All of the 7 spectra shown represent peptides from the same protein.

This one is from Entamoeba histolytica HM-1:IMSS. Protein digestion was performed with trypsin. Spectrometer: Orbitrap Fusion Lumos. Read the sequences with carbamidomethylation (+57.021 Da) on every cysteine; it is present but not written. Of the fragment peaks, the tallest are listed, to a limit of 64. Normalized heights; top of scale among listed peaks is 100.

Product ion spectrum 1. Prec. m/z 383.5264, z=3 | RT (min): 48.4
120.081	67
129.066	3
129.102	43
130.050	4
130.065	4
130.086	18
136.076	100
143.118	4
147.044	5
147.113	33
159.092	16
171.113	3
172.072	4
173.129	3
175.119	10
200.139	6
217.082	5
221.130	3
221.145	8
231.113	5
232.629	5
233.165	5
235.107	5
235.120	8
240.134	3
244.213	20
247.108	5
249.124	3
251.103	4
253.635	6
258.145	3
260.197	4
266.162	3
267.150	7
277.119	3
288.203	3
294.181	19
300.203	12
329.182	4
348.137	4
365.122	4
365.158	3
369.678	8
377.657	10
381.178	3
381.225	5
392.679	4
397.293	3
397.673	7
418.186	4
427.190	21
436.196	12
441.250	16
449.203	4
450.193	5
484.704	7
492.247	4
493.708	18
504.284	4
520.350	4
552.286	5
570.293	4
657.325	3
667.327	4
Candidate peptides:
#1 AKEYSEFFK | high
Fragment ions:
120.081	67 (F immonium)
129.066	3 (?)
129.102	43 (y1-H2O)
130.050	4 (?)
130.065	4 (?)
130.086	18 (y1-NH3)
136.076	100 (Y immonium)
143.118	4 (?)
147.044	5 (?)
147.113	33 (y1)
159.092	16 (?)
171.113	3 (?)
172.072	4 (?)
173.129	3 (?)
175.119	10 (?)
200.139	6 (b2)
217.082	5 (internal SE)
221.130	3 (y3^2)
221.145	8 (?)
231.113	5 (?)
232.629	5 (?)
233.165	5 (?)
235.107	5 (?)
235.120	8 (?)
240.134	3 (internal KE-H2O)
244.213	20 (?)
247.108	5 (?)
249.124	3 (internal EF-CO)
251.103	4 (internal YS)
253.635	6 (?)
258.145	3 (internal KE)
260.197	4 (?)
266.162	3 (?)
267.150	7 (?)
277.119	3 (internal EF)
288.203	3 (?)
294.181	19 (y2)
300.203	12 (?)
329.182	4 (b3)
348.137	4 (?)
365.122	4 (?)
365.158	3 (?)
369.678	8 (?)
377.657	10 (?)
381.178	3 (?)
381.225	5 (?)
392.679	4 (?)
397.293	3 (?)
397.673	7 (?)
418.186	4 (?)
427.190	21 (?)
436.196	12 (?)
441.250	16 (y3)
449.203	4 (?)
450.193	5 (?)
484.704	7 (?)
492.247	4 (b4)
493.708	18 (?)
504.284	4 (?)
520.350	4 (?)
552.286	5 (y4-H2O)
570.293	4 (y4)
657.325	3 (y5)
667.327	4 (?)

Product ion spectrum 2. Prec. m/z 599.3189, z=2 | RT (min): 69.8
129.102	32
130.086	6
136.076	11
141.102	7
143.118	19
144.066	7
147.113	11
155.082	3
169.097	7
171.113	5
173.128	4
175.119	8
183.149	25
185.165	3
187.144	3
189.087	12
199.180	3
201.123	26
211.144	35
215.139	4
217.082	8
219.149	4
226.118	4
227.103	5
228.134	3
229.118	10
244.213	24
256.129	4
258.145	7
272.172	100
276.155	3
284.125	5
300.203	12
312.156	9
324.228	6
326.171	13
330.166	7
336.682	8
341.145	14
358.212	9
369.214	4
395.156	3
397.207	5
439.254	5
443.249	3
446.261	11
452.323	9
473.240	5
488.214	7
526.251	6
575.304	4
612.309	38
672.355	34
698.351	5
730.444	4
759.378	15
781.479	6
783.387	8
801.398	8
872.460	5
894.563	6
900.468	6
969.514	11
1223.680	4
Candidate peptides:
#1 DLPLFPGADPR | high
Fragment ions:
129.102	32 (?)
130.086	6 (?)
136.076	11 (?)
141.102	7 (?)
143.118	19 (?)
144.066	7 (?)
147.113	11 (?)
155.082	3 (?)
169.097	7 (?)
171.113	5 (?)
173.128	4 (?)
175.119	8 (y1)
183.149	25 (?)
185.165	3 (?)
187.144	3 (?)
189.087	12 (?)
199.180	3 (?)
201.123	26 (a2)
211.144	35 (?)
215.139	4 (?)
217.082	8 (?)
219.149	4 (?)
226.118	4 (internal PGA)
227.103	5 (?)
228.134	3 (?)
229.118	10 (b2)
244.213	24 (?)
256.129	4 (?)
258.145	7 (?)
272.172	100 (y2)
276.155	3 (?)
284.125	5 (internal ADP)
300.203	12 (?)
312.156	9 (?)
324.228	6 (internal LPL)
326.171	13 (b3)
330.166	7 (?)
336.682	8 (?)
341.145	14 (internal PGAD)
358.212	9 (internal PLF)
369.214	4 (?)
395.156	3 (?)
397.207	5 (?)
439.254	5 (b4)
443.249	3 (?)
446.261	11 (?)
452.323	9 (?)
473.240	5 (?)
488.214	7 (?)
526.251	6 (?)
575.304	4 (?)
612.309	38 (y6)
672.355	34 (?)
698.351	5 (?)
730.444	4 (?)
759.378	15 (y7)
781.479	6 (?)
783.387	8 (?)
801.398	8 (?)
872.460	5 (y8)
894.563	6 (?)
900.468	6 (?)
969.514	11 (y9)
1223.680	4 (?)

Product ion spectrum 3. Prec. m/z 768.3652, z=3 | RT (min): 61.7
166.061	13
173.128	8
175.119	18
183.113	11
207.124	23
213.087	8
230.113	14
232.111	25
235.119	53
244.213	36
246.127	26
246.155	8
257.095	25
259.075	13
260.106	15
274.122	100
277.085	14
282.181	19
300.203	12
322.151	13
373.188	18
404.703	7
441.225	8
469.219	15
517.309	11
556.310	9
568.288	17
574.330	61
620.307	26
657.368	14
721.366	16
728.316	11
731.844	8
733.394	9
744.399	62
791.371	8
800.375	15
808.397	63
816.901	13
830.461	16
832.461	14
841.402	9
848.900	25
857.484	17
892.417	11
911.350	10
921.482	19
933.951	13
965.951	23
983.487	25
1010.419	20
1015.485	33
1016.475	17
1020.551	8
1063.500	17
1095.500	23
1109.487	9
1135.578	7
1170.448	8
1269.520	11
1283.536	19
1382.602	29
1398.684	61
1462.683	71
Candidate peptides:
#1 ICVFSPHPDDDVISM[Oxidation]GGTIAR | high
Fragment ions:
166.061	13 (?)
173.128	8 (?)
175.119	18 (y1)
183.113	11 (?)
207.124	23 (internal PH-CO)
213.087	8 (internal PD)
230.113	14 (?)
232.111	25 (internal CV-CO)
235.119	53 (internal PH)
244.213	36 (?)
246.127	26 (a2)
246.155	8 (y2)
257.095	25 (?)
259.075	13 (?)
260.106	15 (internal CV)
274.122	100 (b2)
277.085	14 (?)
282.181	19 (?)
300.203	12 (?)
322.151	13 (internal SPH)
373.188	18 (b3)
404.703	7 (y8^2)
441.225	8 (?)
469.219	15 (internal FSPH)
517.309	11 (y5)
556.310	9 (?)
568.288	17 (y11^2)
574.330	61 (y6)
620.307	26 (?)
657.368	14 (y7-CH4SO)
721.366	16 (y7)
728.316	11 (?)
731.844	8 (y14^2)
733.394	9 (?)
744.399	62 (y8-CH4SO)
791.371	8 (y8-NH3)
800.375	15 (y15^2)
808.397	63 (y8)
816.901	13 (y16-CH4SO^2)
830.461	16 (?)
832.461	14 (?)
841.402	9 (b7)
848.900	25 (y16^2)
857.484	17 (y9-CH4SO)
892.417	11 (y17^2)
911.350	10 (?)
921.482	19 (y9)
933.951	13 (y18-CH4SO^2)
965.951	23 (y18^2)
983.487	25 (y19-CH4SO^2)
1010.419	20 (?)
1015.485	33 (y19^2)
1016.475	17 (?)
1020.551	8 (y10)
1063.500	17 (y20-CH4SO^2)
1095.500	23 (y20^2)
1109.487	9 (?)
1135.578	7 (y11)
1170.448	8 (?)
1269.520	11 (?)
1283.536	19 (b11)
1382.602	29 (b12)
1398.684	61 (y14-CH4SO)
1462.683	71 (y14)

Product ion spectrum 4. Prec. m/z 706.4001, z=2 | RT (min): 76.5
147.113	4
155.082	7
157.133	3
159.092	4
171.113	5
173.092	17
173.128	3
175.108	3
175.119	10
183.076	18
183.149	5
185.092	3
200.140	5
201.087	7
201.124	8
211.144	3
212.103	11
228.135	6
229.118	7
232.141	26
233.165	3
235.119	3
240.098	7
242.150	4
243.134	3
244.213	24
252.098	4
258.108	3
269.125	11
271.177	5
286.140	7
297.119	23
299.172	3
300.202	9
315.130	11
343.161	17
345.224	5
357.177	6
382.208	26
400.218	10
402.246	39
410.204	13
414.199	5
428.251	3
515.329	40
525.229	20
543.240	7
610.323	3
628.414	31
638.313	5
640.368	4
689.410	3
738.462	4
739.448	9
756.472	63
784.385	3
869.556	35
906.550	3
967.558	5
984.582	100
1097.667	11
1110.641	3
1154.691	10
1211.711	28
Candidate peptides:
#1 EAGGIDIQILGIGR | high
Fragment ions:
147.113	4 (?)
155.082	7 (?)
157.133	3 (?)
159.092	4 (?)
171.113	5 (internal GI)
173.092	17 (a2)
173.128	3 (?)
175.108	3 (?)
175.119	10 (y1)
183.076	18 (b2-H2O)
183.149	5 (?)
185.092	3 (?)
200.140	5 (?)
201.087	7 (b2)
201.124	8 (internal ID-CO)
211.144	3 (?)
212.103	11 (?)
228.135	6 (internal GGI)
229.118	7 (internal ID)
232.141	26 (y2)
233.165	3 (?)
235.119	3 (?)
240.098	7 (b3-H2O)
242.150	4 (internal IQ)
243.134	3 (?)
244.213	24 (?)
252.098	4 (?)
258.108	3 (b3)
269.125	11 (?)
271.177	5 (?)
286.140	7 (internal GID)
297.119	23 (b4-H2O)
299.172	3 (internal AGGI)
300.202	9 (?)
315.130	11 (b4)
343.161	17 (internal GGID)
345.224	5 (y3)
357.177	6 (internal DIQ)
382.208	26 (?)
400.218	10 (?)
402.246	39 (y4)
410.204	13 (b5-H2O)
414.199	5 (?)
428.251	3 (?)
515.329	40 (y5)
525.229	20 (b6-H2O)
543.240	7 (b6)
610.323	3 (?)
628.414	31 (y6)
638.313	5 (b7-H2O)
640.368	4 (?)
689.410	3 (?)
738.462	4 (?)
739.448	9 (y7-NH3)
756.472	63 (y7)
784.385	3 (b8)
869.556	35 (y8)
906.550	3 (?)
967.558	5 (y9-NH3)
984.582	100 (y9)
1097.667	11 (y10)
1110.641	3 (?)
1154.691	10 (y11)
1211.711	28 (y12)

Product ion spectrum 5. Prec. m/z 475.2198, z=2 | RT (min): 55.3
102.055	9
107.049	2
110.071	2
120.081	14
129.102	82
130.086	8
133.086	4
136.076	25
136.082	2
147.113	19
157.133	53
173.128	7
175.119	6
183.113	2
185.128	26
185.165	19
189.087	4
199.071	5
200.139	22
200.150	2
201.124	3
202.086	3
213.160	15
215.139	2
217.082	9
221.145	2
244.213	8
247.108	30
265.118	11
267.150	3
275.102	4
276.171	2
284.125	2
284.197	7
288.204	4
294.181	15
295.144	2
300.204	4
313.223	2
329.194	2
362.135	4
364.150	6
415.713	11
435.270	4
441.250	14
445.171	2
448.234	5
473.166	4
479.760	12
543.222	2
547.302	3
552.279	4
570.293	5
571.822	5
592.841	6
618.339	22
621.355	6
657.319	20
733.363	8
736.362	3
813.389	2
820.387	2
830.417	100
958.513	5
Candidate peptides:
#1 EYSEFFK | high
Fragment ions:
102.055	9 (a1)
107.049	2 (?)
110.071	2 (?)
120.081	14 (F immonium)
129.102	82 (y1-H2O)
130.086	8 (y1-NH3)
133.086	4 (?)
136.076	25 (Y immonium)
136.082	2 (?)
147.113	19 (y1)
157.133	53 (?)
173.128	7 (?)
175.119	6 (?)
183.113	2 (?)
185.128	26 (?)
185.165	19 (?)
189.087	4 (?)
199.071	5 (?)
200.139	22 (?)
200.150	2 (?)
201.124	3 (?)
202.086	3 (?)
213.160	15 (?)
215.139	2 (?)
217.082	9 (?)
221.145	2 (?)
244.213	8 (?)
247.108	30 (?)
265.118	11 (a2)
267.150	3 (?)
275.102	4 (b2-H2O)
276.171	2 (y2-H2O)
284.125	2 (?)
284.197	7 (?)
288.204	4 (?)
294.181	15 (y2)
295.144	2 (?)
300.204	4 (?)
313.223	2 (?)
329.194	2 (?)
362.135	4 (b3-H2O)
364.150	6 (internal SEF)
415.713	11 (?)
435.270	4 (?)
441.250	14 (y3)
445.171	2 (?)
448.234	5 (?)
473.166	4 (?)
479.760	12 (?)
543.222	2 (?)
547.302	3 (?)
552.279	4 (y4-H2O)
570.293	5 (y4)
571.822	5 (?)
592.841	6 (?)
618.339	22 (?)
621.355	6 (?)
657.319	20 (y5)
733.363	8 (?)
736.362	3 (?)
813.389	2 (?)
820.387	2 (y6)
830.417	100 (?)
958.513	5 (?)
Likely also present: ALVLAKPDAVCIR [z=3] - y1 = 175.119, b2 = 185.128, b3 = 284.197, y2 = 288.204, y3 = 448.234, y4 = 547.302, y5 = 618.339, y6 = 733.363, y7 = 830.417, y8 = 958.513

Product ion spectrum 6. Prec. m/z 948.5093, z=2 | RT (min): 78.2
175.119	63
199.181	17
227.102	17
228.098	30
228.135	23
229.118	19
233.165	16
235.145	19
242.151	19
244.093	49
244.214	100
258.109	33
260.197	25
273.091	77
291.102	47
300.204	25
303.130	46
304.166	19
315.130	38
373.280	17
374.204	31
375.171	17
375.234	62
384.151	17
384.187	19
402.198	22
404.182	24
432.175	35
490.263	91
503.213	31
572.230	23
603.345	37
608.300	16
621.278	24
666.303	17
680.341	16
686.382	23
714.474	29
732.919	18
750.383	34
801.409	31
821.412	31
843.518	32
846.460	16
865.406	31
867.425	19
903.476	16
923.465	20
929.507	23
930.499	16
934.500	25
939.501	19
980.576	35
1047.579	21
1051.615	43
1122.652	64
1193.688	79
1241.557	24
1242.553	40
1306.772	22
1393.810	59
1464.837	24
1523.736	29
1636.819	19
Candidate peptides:
#1 TSNEASIAAAHEIIDLIK | high
Fragment ions:
175.119	63 (?)
199.181	17 (?)
227.102	17 (?)
228.098	30 (?)
228.135	23 (?)
229.118	19 (?)
233.165	16 (?)
235.145	19 (?)
242.151	19 (?)
244.093	49 (?)
244.214	100 (?)
258.109	33 (?)
260.197	25 (y2)
273.091	77 (?)
291.102	47 (?)
300.204	25 (?)
303.130	46 (b3)
304.166	19 (?)
315.130	38 (internal NEA)
373.280	17 (y3)
374.204	31 (?)
375.171	17 (?)
375.234	62 (?)
384.151	17 (?)
384.187	19 (?)
402.198	22 (?)
404.182	24 (?)
432.175	35 (b4)
490.263	91 (?)
503.213	31 (b5)
572.230	23 (b6-H2O)
603.345	37 (?)
608.300	16 (?)
621.278	24 (?)
666.303	17 (?)
680.341	16 (?)
686.382	23 (?)
714.474	29 (y6)
732.919	18 (y14^2)
750.383	34 (?)
801.409	31 (?)
821.412	31 (?)
843.518	32 (y7)
846.460	16 (?)
865.406	31 (?)
867.425	19 (?)
903.476	16 (?)
923.465	20 (?)
929.507	23 (?)
930.499	16 (?)
934.500	25 (?)
939.501	19 (prec-H2O^2)
980.576	35 (y8)
1047.579	21 (?)
1051.615	43 (y9)
1122.652	64 (y10)
1193.688	79 (y11)
1241.557	24 (?)
1242.553	40 (?)
1306.772	22 (y12)
1393.810	59 (y13)
1464.837	24 (y14)
1523.736	29 (b15)
1636.819	19 (b16)

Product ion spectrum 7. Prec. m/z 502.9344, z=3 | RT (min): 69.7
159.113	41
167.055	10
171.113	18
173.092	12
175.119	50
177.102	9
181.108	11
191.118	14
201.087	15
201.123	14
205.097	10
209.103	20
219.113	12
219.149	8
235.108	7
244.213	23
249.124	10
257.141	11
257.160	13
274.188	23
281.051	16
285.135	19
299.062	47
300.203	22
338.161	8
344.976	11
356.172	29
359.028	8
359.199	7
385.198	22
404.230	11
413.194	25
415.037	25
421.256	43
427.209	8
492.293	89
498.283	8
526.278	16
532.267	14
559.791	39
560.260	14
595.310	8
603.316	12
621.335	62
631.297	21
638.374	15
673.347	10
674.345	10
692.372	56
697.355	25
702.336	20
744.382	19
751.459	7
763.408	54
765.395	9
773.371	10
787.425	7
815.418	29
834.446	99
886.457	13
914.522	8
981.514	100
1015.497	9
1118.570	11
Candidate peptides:
#1 LGFAHFAAAEAFVR | high
Fragment ions:
159.113	41 (?)
167.055	10 (?)
171.113	18 (b2)
173.092	12 (internal AE-CO)
175.119	50 (y1)
177.102	9 (internal GF-CO)
181.108	11 (internal AH-CO)
191.118	14 (internal FA-CO)
201.087	15 (internal AE)
201.123	14 (?)
205.097	10 (internal GF)
209.103	20 (internal AH)
219.113	12 (internal FA)
219.149	8 (?)
235.108	7 (?)
244.213	23 (?)
249.124	10 (?)
257.141	11 (internal HF-CO)
257.160	13 (y2-NH3)
274.188	23 (y2)
281.051	16 (?)
285.135	19 (internal HF)
299.062	47 (?)
300.203	22 (?)
338.161	8 (?)
344.976	11 (?)
356.172	29 (internal FAH)
359.028	8 (?)
359.199	7 (?)
385.198	22 (?)
404.230	11 (y3-NH3)
413.194	25 (internal GFAH)
415.037	25 (?)
421.256	43 (y3)
427.209	8 (internal AHFA)
492.293	89 (y4)
498.283	8 (a5)
526.278	16 (b5)
532.267	14 (?)
559.791	39 (y10^2)
560.260	14 (?)
595.310	8 (y11^2)
603.316	12 (?)
621.335	62 (y5)
631.297	21 (?)
638.374	15 (?)
673.347	10 (b6)
674.345	10 (?)
692.372	56 (y6)
697.355	25 (y13^2)
702.336	20 (?)
744.382	19 (b7)
751.459	7 (?)
763.408	54 (y7)
765.395	9 (?)
773.371	10 (?)
787.425	7 (a8)
815.418	29 (b8)
834.446	99 (y8)
886.457	13 (b9)
914.522	8 (?)
981.514	100 (y9)
1015.497	9 (b10)
1118.570	11 (y10)

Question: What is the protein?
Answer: Glucosamine-6-phosphate isomerase, putative (EHI_174640, C4LZK9).

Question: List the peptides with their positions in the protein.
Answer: TSNEASIAAAHEIIDLIK (31-48), EAGGIDIQILGIGR (148-161), ICVFSPHPDDDVISMGGTIAR (385-405), AKEYSEFFK (455-463), EYSEFFK (457-463), DLPLFPGADPR (622-632), LGFAHFAAAEAFVR (652-665).

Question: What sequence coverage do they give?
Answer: Sequence coverage: 87/672 residues, 13%.